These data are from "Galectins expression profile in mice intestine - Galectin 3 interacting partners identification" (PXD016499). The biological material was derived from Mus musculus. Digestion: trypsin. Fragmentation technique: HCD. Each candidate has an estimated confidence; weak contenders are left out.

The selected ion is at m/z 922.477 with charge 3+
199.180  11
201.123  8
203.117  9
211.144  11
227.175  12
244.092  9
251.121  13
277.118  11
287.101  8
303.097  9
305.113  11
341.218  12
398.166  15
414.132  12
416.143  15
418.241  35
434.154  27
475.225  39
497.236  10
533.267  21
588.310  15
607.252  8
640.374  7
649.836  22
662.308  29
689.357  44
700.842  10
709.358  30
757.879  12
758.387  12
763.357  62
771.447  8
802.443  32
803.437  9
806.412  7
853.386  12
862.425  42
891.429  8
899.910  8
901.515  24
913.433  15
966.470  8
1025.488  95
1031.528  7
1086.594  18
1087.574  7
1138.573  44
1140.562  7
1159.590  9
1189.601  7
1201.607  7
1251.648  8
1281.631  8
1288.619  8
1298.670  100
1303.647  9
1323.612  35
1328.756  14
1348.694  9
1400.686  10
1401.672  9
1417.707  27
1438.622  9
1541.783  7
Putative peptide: ILNWLKEEYNNPLIYVTEN(deam)GVSR, almost certain, 99%
Mods: deamidation on N19; Bond coverage: 11 of 22; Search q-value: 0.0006; Protein: Lactase/phlorizin hydrolase (Lct, F8VPT3); Protein positions: 1736-1758; Precursor neutral mass: 2764.409 Da; Stretches of unproven order: W4-N11, G20-R23
Annotation: a2 at 199.180; int. VT at 201.123; int. PL at 211.144; b2 at 227.175; b3 at 341.218; y4 at 418.241; y5 at 533.267; y6 at 662.308; b11-NH3 2+ at 700.842; b11 2+ at 709.358; b12 2+ at 757.879; b12 2+ 13C at 758.387; y7 at 763.357; y8 at 862.425; y9 at 1025.488; y10 at 1138.573; y11 at 1251.648; b11-NH3 at 1400.686; b11 at 1417.707